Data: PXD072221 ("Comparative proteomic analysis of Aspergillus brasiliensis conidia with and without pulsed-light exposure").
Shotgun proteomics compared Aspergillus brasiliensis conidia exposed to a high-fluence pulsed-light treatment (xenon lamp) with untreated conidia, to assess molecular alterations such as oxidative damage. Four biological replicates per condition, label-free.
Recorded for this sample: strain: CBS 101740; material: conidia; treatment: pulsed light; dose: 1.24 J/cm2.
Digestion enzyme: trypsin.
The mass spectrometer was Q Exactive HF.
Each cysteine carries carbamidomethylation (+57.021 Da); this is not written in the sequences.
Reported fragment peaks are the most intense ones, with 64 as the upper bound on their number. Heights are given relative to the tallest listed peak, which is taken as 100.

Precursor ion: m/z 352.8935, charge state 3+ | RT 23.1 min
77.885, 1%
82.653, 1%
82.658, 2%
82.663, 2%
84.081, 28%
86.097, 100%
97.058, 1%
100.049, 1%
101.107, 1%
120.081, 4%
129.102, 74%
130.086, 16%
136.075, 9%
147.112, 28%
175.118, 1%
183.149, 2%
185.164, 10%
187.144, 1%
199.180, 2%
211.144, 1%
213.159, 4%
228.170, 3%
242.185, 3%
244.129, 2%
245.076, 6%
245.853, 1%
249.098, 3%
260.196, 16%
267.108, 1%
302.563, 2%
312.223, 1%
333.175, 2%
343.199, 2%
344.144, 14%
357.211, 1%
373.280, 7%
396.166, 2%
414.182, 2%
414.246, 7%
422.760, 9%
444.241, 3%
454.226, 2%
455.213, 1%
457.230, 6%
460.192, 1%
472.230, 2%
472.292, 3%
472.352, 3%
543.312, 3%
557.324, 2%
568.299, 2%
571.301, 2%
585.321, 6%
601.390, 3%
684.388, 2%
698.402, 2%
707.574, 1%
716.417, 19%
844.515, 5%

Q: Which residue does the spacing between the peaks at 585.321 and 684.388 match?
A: The peaks are 99.067 apart, matching valine (V) with residue mass 99.068.

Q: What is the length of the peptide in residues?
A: It contains 9 residues.

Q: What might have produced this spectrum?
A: IVKDEVILK, very high, 99%

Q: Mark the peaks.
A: 147.11 [y1] | 260.20 [y2] | 373.28 [y3] | 187.14 [y3²⁺] | 472.35 [y4] | 601.39 [y5] | 716.42 [y6] | 844.52 [y7] | 422.76 [y7²⁺] | 472.29 [y8²⁺] | 213.16 [b2] | 585.32 [b5] | 684.39 [b6] | 129.10 [y1-H2O] | 130.09 [y1-NH3] | 242.19 [y2-H2O] | 698.40 [y6-H2O] | 414.25 [y7-NH3²⁺] | 568.30 [b5-NH3] | 185.16 [a2] | 557.32 [a5] | 228.17 [int. VK] | 244.13 [int. KD] | 245.08 [int. DE] | 343.20 [int. VKD] | 344.14 [int. DEV] | 457.23 [int. DEVI] | 84.08 [Imm-K-NH3] | 86.10 [Imm-L/I] | 101.11 [Imm-K]

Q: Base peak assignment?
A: The peak at m/z 86.097 is Imm-L/I: the immonium ion of leucine or isoleucine.